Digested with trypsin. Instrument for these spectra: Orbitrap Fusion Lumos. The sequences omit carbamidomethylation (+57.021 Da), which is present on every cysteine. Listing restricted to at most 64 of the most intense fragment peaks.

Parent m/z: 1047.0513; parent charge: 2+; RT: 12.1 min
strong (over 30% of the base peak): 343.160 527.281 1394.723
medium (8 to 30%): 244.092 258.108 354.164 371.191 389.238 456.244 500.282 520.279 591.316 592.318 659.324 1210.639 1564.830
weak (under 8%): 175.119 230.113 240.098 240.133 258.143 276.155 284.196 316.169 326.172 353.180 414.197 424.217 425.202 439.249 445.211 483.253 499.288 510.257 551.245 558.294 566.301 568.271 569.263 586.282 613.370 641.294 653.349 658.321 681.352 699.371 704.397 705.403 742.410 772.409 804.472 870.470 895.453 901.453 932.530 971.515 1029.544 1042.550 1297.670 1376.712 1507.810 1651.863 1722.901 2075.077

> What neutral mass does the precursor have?
Result 2092.088 Da; calc: (m/z − 1.00728) × 2.

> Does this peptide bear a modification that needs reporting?
Nope.

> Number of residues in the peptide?
A total of 20 residues.

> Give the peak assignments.
175.119 y1, 500.282 y4, 613.370 y5, 742.410 y6, 870.470 y7, 971.515 y8, 1042.550 y9, 1210.639 y11, 1297.670 y12, 1394.723 y13, 1507.810 y14, 1564.830 y15, 1651.863 y16, 1722.901 y17, 258.108 b2, 371.191 b3, 586.282 b6, 699.371 b7, 483.253 y4-NH3, 1376.712 y13-H2O, 240.098 b2-H2O, 353.180 b3-H2O, 354.164 b3-NH3, 424.217 b4-H2O, 425.202 b4-NH3, 568.271 b6-H2O, 681.352 b7-H2O, 230.113 a2, 240.133 PAA internal, 258.143 SGL internal, 326.172 PVE internal

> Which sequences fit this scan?
QELASGLPSPAATQELPVER, secure, 99%